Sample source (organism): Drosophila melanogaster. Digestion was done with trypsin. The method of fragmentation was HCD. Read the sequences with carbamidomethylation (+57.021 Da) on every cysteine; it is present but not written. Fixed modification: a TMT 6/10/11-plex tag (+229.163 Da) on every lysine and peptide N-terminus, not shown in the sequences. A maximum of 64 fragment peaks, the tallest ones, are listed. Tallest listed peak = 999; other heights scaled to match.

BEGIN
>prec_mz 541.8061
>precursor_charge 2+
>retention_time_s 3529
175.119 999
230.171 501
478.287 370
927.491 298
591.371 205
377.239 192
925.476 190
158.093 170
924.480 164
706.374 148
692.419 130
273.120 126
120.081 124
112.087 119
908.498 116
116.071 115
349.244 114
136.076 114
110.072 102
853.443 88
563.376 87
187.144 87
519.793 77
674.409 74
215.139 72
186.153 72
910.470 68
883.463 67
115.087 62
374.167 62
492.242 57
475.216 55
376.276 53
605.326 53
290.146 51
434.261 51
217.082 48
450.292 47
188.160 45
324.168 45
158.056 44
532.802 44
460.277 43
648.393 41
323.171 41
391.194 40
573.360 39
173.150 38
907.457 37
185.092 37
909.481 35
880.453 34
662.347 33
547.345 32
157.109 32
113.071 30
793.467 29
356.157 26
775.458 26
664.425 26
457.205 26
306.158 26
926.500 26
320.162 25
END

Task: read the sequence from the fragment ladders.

The uncharged mass of the precursor at m/z 541.8061 (2+) is 1081.598 Da.

Take water plus a proton (19.018) as the start and read the y series from the C-terminus:
y1 175.119: +156.101 = R
y2 290.146: +115.027 = D
y3 391.194: +101.048 = T
y4 492.242: +101.048 = T
y5 605.326: +113.084 = L/I
y6 706.374: +101.048 = T
From the end of the y ladder to the whole peptide (MH+): 376.23 = F with the terminal +229.16

The b-ion series, read from the N-terminus, with a start of 1.007 (one proton):
b1 377.239: +376.232 = F with the terminal +229.16
b2 478.287: +101.048 = T
b3 591.371: +113.084 = L/I
b4 692.419: +101.048 = T
b5 793.467: +101.048 = T
b6 908.498: +115.031 = D
From: last b ion; to: whole peptide (MH+ - H2O); difference: 156.10 = R

Sequence matched: FTITTDR (theoretical mass 1081.597 Da). The ladders do not distinguish L from I.

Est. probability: 99%
Ions assigned: 175.119 y1; 290.146 y2; 391.194 y3; 492.242 y4; 605.326 y5; 706.374 y6; 377.239 b1; 478.287 b2; 591.371 b3; 692.419 b4; 793.467 b5; 908.498 b6; 157.109 y1-H2O; 158.093 y1-NH3; 273.120 y2-NH3; 374.167 y3-NH3; 475.216 y4-NH3; 460.277 b2-H2O; 573.360 b3-H2O; 674.409 b4-H2O; 775.458 b5-H2O; 349.244 a1; 450.292 a2; 563.376 a3; 664.425 a4; 532.802 parent-H2O^2+; 187.144 internal TI-CO; 215.139 internal TI; 217.082 internal TD; 112.087 R-NH3 immonium; 120.081 F immonium; 230.171 cleaved tag